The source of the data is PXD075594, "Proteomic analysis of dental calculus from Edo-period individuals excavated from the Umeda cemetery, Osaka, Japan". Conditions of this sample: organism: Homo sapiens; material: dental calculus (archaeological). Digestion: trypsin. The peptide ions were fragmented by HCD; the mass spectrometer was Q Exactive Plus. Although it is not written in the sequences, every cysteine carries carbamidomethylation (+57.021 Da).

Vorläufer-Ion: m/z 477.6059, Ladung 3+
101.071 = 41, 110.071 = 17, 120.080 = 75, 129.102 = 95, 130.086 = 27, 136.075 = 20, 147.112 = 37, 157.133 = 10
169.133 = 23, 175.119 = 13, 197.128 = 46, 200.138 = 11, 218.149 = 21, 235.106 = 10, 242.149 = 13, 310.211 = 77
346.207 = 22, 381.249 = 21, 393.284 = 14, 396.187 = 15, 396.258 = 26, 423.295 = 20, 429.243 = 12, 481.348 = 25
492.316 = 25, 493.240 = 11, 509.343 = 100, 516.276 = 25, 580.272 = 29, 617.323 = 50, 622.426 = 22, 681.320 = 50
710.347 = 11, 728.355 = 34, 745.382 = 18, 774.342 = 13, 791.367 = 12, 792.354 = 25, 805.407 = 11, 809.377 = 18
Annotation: 101.071 -> imm Q, 129.102 -> y(1)-H2O, 130.086 -> y(1)-NH3, 147.112 -> y(1), 200.138 -> b(2), 218.149 -> y(2), 310.211 -> int(PVL), 346.207 -> y(4), 381.249 -> int(APVL), 396.187 -> y(8)-H2O++, 396.258 -> b(4), 423.295 -> int(PVLI), 429.243 -> y(5)-CH4SO, 481.348 -> a(5), 492.316 -> b(5)-NH3, 493.240 -> y(5), 509.343 -> b(5), 516.276 -> y(6)-CH4SO, 580.272 -> y(6), 617.323 -> y(7)-CH4SO, 622.426 -> b(6), 681.320 -> y(7), 745.382 -> y(8)-CH4SO, 791.367 -> y(8)-H2O, 792.354 -> y(8)-NH3, 809.377 -> y(8)
Ranked matches:
1) KAPVLIQTSM(ox)GAAK (confident, 99%)
Modifications: oxidation on M10
Molecular formula: C62H111N17O19S